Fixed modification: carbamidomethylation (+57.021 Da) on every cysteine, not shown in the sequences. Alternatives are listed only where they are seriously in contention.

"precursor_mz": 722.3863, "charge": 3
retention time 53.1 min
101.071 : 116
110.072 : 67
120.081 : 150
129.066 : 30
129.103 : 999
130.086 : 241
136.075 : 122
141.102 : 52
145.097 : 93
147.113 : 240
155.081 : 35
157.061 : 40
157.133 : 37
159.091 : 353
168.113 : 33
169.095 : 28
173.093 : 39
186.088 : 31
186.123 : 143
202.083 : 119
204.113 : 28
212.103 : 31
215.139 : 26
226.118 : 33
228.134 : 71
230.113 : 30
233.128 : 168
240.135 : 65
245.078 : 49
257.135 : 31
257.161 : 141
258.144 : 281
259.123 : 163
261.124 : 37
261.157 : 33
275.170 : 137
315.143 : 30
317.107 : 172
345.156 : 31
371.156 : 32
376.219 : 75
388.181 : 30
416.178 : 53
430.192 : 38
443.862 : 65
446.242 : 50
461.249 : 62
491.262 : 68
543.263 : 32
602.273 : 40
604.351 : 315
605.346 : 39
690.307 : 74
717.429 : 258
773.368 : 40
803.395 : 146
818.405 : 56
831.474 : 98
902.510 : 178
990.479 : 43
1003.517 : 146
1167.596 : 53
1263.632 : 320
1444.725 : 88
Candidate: KGGTFLLNAPYGKDEIWQK
Certainty: 0.99
Modifications: none
Molecular formula: C101H153N25O28
Error: +2.5 ppm
Cleavages seen: 11 of 18
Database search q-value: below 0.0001
Order taken from the database: K1-G2, G3-F5, P10-Y11, G12-K13, D14-I16
Fragment assignments:
129.103 y1-H2O
159.091 imm(W)
1263.632 y10
604.351 b6
258.144 y2-NH3
717.429 b7
130.086 y1-NH3
147.113 y1
902.510 b9
233.128 int PY-CO
120.081 imm(F)
1003.517 y8
186.123 b2
257.161 y2-H2O
275.170 y2
136.075 imm(Y)
101.071 imm(Q)
831.474 b8
690.307 int PYGKDE
228.134 int LN
491.262 b5
461.249 y3
818.405 y6
446.242 int PYGK
245.078 int DE
430.192 int GKDE
261.124 int PY
261.157 int FL
226.118 b3-NH3
168.113 b2-H2O
186.088 int NA
315.143 int WQ
169.095 b2-NH3

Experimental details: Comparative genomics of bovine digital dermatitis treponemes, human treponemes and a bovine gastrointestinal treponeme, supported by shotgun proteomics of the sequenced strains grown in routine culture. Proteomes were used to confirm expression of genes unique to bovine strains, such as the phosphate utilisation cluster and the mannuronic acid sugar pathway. Sample conditions: material: cell pellet. The protein sample was treated with trypsin for digestion. The mass spectrometer was Q Exactive.